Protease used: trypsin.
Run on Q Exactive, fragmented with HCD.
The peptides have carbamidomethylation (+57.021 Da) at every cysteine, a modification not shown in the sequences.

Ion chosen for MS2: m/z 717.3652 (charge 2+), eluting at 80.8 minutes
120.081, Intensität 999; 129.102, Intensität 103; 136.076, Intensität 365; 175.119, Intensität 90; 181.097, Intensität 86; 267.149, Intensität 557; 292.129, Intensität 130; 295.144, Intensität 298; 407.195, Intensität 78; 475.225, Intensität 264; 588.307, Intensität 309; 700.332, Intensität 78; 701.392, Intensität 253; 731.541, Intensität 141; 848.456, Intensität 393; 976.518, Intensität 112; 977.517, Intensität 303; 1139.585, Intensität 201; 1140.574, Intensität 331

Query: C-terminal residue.
Arginine, symbol R.

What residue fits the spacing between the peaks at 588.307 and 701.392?
gap=113.085; residue=leucine or isoleucine (L/I); residue mass=113.084

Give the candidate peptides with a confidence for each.
FFYQFLLGNER (prob. 0.99)

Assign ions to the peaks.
{"imm. F": 120.081, "a2": 267.149, "y7": 848.456, "imm. Y": 136.076, "y5": 588.307, "b2": 295.144, "y4": 475.225, "y6": 701.392, "y9": 1139.585, "internal YQ": 292.129, "y8": 976.518, "y1": 175.119}

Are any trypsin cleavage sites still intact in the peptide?
Missed cleavages: none.

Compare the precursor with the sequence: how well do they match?
Calculation gives m/z 717.3642, hence an error of +1.3 ppm.

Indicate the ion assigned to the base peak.
That's imm. F at m/z 120.081, in other words the immonium ion of phenylalanine.

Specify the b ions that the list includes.
b2.